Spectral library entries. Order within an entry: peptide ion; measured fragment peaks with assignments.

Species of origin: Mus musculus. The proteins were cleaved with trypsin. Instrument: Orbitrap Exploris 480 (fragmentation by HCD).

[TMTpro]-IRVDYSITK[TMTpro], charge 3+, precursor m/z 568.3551
```
136.077 , 394 (Y immonium)
143.083 , 57
219.149 , 66
226.611 , 68
230.172 , 164
232.179 , 121
233.183 , 157
248.163 , 75
287.707 , 89 (b2^2+)
297.204 , 78
305.217 , 177 (tag ion)
323.207 , 69
358.763 , 57
388.290 , 86
394.755 , 999 (b4^2+)
418.302 , 149 (b1)
435.328 , 64
451.324 , 399 (y1)
476.285 , 84 (b5^2+)
490.797 , 62
505.806 , 133
519.804 , 343 (b6^2+)
552.372 , 752 (y2)
557.378 , 233 (b2-NH3)
562.348 , 208 (precursor-H2O^3+)
576.346 , 115 (b7^2+)
588.456 , 64
617.863 , 79 (b8-H2O^2+)
626.367 , 91
626.871 , 102 (b8^2+)
627.368 , 203
631.377 , 104
633.384 , 158
635.875 , 205
656.446 , 72 (b3-NH3)
665.458 , 152 (y3)
673.473 , 78 (b3)
699.923 , 149
735.942 , 184
737.445 , 122
737.947 , 139
751.451 , 58
752.493 , 202 (y4)
756.452 , 69
762.950 , 100
763.449 , 118
765.457 , 113
770.964 , 372
771.464 , 924
774.469 , 550
787.964 , 59
788.503 , 386 (b4)
915.556 , 300 (y5)
934.542 , 104 (b5-NH3)
951.567 , 111 (b5)
980.565 , 68
981.565 , 75
1003.563 , 87
1010.605 , 101 (a6)
1021.574 , 173 (b6-NH3)
1030.586 , 57 (y6)
1038.599 , 226 (b6)
1123.691 , 361 (a7)
1129.659 , 69 (y7)
1151.686 , 153 (b7)
1208.709 , 80
1224.740 , 218 (a8)
1234.731 , 97 (b8-H2O)
1252.738 , 78 (b8)
1253.734 , 79 (b8 isotope)
1269.757 , 64
1270.748 , 165
1292.715 , 58
1309.741 , 88
1310.737 , 108
1312.744 , 70
1317.757 , 65
1318.764 , 87
1362.760 , 59
1363.762 , 76
1364.750 , 119
1365.753 , 192
1372.787 , 71
1376.788 , 80
1378.785 , 250
1380.775 , 507
1382.773 , 518
1386.793 , 269
1388.798 , 303
1390.797 , 226
1392.808 , 339
1394.812 , 329
1398.847 , 100
1406.782 , 75
1408.770 , 91
1409.780 , 100
1412.782 , 88
1416.785 , 100
1418.799 , 81
1421.814 , 70
```
Assignment confidence: 0.99

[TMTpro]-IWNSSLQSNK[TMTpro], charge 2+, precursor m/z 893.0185
```
138.056 , 44
159.093 , 43 (W immonium)
173.151 , 38
175.121 , 55
176.161 , 39
179.171 , 28
201.125 , 26 (int. SL)
230.172 , 432
232.179 , 39
233.182 , 96
248.196 , 56
252.784 , 26
301.133 , 38 (int. WN)
304.233 , 59
305.217 , 550 (tag ion)
388.165 , 26 (int. WNS)
388.292 , 168
390.307 , 500 (a1)
418.302 , 999 (b1)
423.920 , 27
442.275 , 26
451.324 , 370 (y1)
551.296 , 27
560.393 , 50
565.368 , 254 (y2)
570.274 , 29
576.388 , 66 (a2)
588.283 , 26
604.383 , 260 (b2)
620.394 , 26
650.807 , 26
652.401 , 553 (y3)
690.432 , 44 (a3)
693.702 , 28
716.340 , 31
718.427 , 336 (b3)
762.451 , 48 (y4-H2O)
763.433 , 138 (y4-NH3)
777.465 , 51 (a4)
780.461 , 309 (y4)
790.818 , 27
802.507 , 29
805.460 , 223 (b4)
864.499 , 72
873.479 , 25
874.483 , 109 (b5-H2O)
884.016 , 38 (precursor-H2O^2+)
884.510 , 124 (precursor-NH3^2+)
923.076 , 32
952.489 , 28
977.585 , 39 (a6)
980.578 , 199 (y6)
987.568 , 105 (b6-H2O)
988.559 , 29 (b6-NH3)
1005.577 , 233 (b6)
1022.606 , 77
1050.586 , 35 (y7-NH3)
1067.610 , 209 (y7)
1106.650 , 33
1115.626 , 33 (b7-H2O)
1133.639 , 258 (b7)
1164.624 , 58 (y8-NH3)
1181.654 , 205 (y8)
1193.618 , 31
1203.651 , 30 (b8-NH3)
1211.619 , 43
1212.619 , 45
1213.620 , 54
1220.671 , 113 (b8)
1317.697 , 30 (b9-NH3)
1318.686 , 39
1334.716 , 81 (b9)
1350.715 , 78 (y9-NH3)
1352.729 , 81
1367.734 , 255 (y9)
1469.486 , 27
1480.825 , 88
1537.851 , 29
1550.834 , 27
1552.870 , 30
1553.860 , 41
1555.870 , 85
1584.909 , 25
1592.895 , 29
1593.872 , 30
1594.873 , 50
1605.890 , 31
1606.880 , 73
1607.876 , 88
1609.891 , 55
1610.887 , 96
1612.890 , 123
1622.901 , 49
1623.901 , 147
1624.892 , 247
1627.903 , 285
1628.907 , 383
1629.910 , 417
1643.517 , 30
1805.998 , 26
```
Assignment confidence: 0.99

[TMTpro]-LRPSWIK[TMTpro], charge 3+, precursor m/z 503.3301
```
120.082 , 58
149.046 , 74
157.110 , 39
159.093 , 302 (W immonium)
167.057 , 71
175.120 , 84
221.086 , 41
222.159 , 46
230.172 , 203
232.179 , 63
281.054 , 76
287.706 , 61 (b2^2+)
297.204 , 44
299.064 , 185
305.217 , 166 (tag ion)
323.228 , 78
344.979 , 64
353.164 , 51
359.032 , 50
371.174 , 48
379.749 , 47 (b4^2+)
388.292 , 70
413.266 , 37
415.041 , 41
418.286 , 37
418.303 , 153 (b1)
420.284 , 36
432.261 , 41
451.324 , 493 (y1)
458.793 , 114
461.309 , 37
472.790 , 53 (b5^2+)
482.297 , 39
485.267 , 42
515.335 , 93
529.334 , 61 (b6^2+)
529.383 , 67
538.338 , 169
557.377 , 220 (b2-NH3)
564.409 , 300 (y2)
574.404 , 77 (b2)
602.386 , 88
639.907 , 175
661.917 , 57
665.911 , 47
667.414 , 66
668.419 , 154
673.426 , 76
673.924 , 178
674.422 , 377
675.927 , 435
676.428 , 638
676.930 , 999
690.427 , 46
690.928 , 76
713.469 , 50
723.453 , 71
741.463 , 205 (b4-NH3)
778.450 , 46
779.457 , 57
873.542 , 42
874.544 , 57
899.548 , 48
916.576 , 74 (a5)
919.542 , 59
927.546 , 83 (b5-NH3)
934.573 , 130 (y5)
944.571 , 59 (b5)
1029.664 , 78 (a6)
1057.655 , 53 (b6)
1104.660 , 43
1105.671 , 50
1116.668 , 43
1121.681 , 44
1122.687 , 67
1123.687 , 79
1124.692 , 97
1166.683 , 46
1168.673 , 50
1171.682 , 54
1176.696 , 98
1178.700 , 109
1180.711 , 158
1183.705 , 116
1185.699 , 223
1187.698 , 299
1191.714 , 172
1193.718 , 385
1195.725 , 497
1197.734 , 733
1199.734 , 646
1213.697 , 43
1214.698 , 64
1216.696 , 51
1218.702 , 46
1219.713 , 52
1221.713 , 101
1223.720 , 170
1225.726 , 154
1228.730 , 147
```
Assignment confidence: 0.98

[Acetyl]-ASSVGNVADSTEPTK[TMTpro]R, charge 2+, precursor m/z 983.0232
```
175.073 , 81 (int. SS)
175.121 , 999 (y1)
178.398 , 70
183.078 , 90 (b2-H2O)
201.089 , 163 (b2)
201.100 , 94
206.371 , 90
226.609 , 100
227.237 , 79
229.132 , 126
230.173 , 194
233.182 , 126
234.440 , 88
235.605 , 74
237.194 , 74
237.846 , 83
237.949 , 81
244.143 , 131
252.100 , 708
256.131 , 99
270.111 , 998 (b3-H2O)
271.142 , 166 (int. VGN)
276.535 , 89
288.122 , 351 (b3)
294.725 , 75
295.371 , 95
305.216 , 102 (tag ion)
313.154 , 126
326.115 , 96
341.185 , 109
359.196 , 84 (a4)
369.180 , 716 (b4-H2O)
387.191 , 396 (b4)
388.292 , 151
390.309 , 150
400.186 , 113 (int. NVAD)
403.269 , 136
418.304 , 257
426.204 , 97 (b5-H2O)
439.806 , 75
440.182 , 92
444.213 , 345 (b5)
451.324 , 135
531.389 , 258
558.258 , 226 (b6)
561.831 , 656
657.326 , 410 (b7)
668.451 , 231
704.395 , 118 (y10^2+)
788.504 , 176 (y4-NH3)
789.934 , 139 (y12^2+)
805.530 , 711 (y4)
862.473 , 94
912.523 , 117
961.518 , 220
963.521 , 140
965.509 , 101
966.544 , 100
967.542 , 107
974.516 , 223 (precursor-NH3^2+)
1028.079 , 92
1035.623 , 175 (y6)
1122.654 , 766 (y7)
1237.680 , 666 (y8)
1261.190 , 85
1291.694 , 130 (y9-NH3)
1308.720 , 870 (y9)
1318.706 , 199
1322.193 , 92
1396.248 , 102
1407.788 , 242 (y10)
1521.834 , 222 (y11)
1578.855 , 751 (y12)
1787.883 , 152
1791.890 , 144
1802.912 , 89
1803.906 , 268
1804.899 , 458
1810.917 , 408
```
Assignment confidence: 0.99

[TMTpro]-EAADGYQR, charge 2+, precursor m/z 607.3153
```
122.072 , 30
136.077 , 212 (Y immonium)
151.099 , 15
154.062 , 19
158.094 , 49 (y1-NH3)
171.089 , 10
175.120 , 303 (y1)
187.073 , 10 (int. AD)
193.099 , 37 (int. GY-CO)
221.094 , 18 (int. GY)
226.121 , 19
227.104 , 11
230.172 , 43
232.179 , 12
233.182 , 20
251.116 , 15
252.100 , 14
258.111 , 11 (int. AAD)
268.143 , 34
269.127 , 51
286.154 , 98 (y2-NH3)
290.117 , 10
292.131 , 24 (int. YQ)
303.180 , 40 (y2)
305.216 , 29 (tag ion)
315.133 , 15 (int. AADG)
349.154 , 15 (int. GYQ)
361.154 , 14
388.292 , 13
406.266 , 24 (a1)
432.192 , 15
434.260 , 80 (b1)
449.218 , 20 (y3-NH3)
450.202 , 22
451.325 , 19
466.245 , 15 (y3)
481.244 , 10
488.230 , 23
489.212 , 12
505.299 , 75 (b2)
506.239 , 43 (y4-NH3)
523.267 , 999 (y4)
530.328 , 10
531.328 , 17
548.379 , 17
564.374 , 13
576.336 , 58 (b3)
577.370 , 28
589.299 , 95
590.400 , 21
598.311 , 15 (precursor-H2O^2+)
621.267 , 32 (y5-NH3)
637.426 , 14
638.293 , 31 (y5)
691.364 , 200 (b4)
692.303 , 13 (y6-NH3)
709.333 , 32 (y6)
748.386 , 194 (b5)
763.341 , 11 (y7-NH3)
780.370 , 149 (y7)
883.456 , 48 (a6)
909.414 , 20
911.452 , 72 (b6)
966.436 , 27
982.456 , 10
984.458 , 55
1034.467 , 25
1035.460 , 48
1036.463 , 67
1038.472 , 34
1039.470 , 44
1040.474 , 66
1041.479 , 113
1051.489 , 91
1052.487 , 242
1053.487 , 334
1056.497 , 275
1057.500 , 336
1058.504 , 490
1081.482 , 16
1082.486 , 27
1086.494 , 23
1087.500 , 34
```
Assignment confidence: 0.99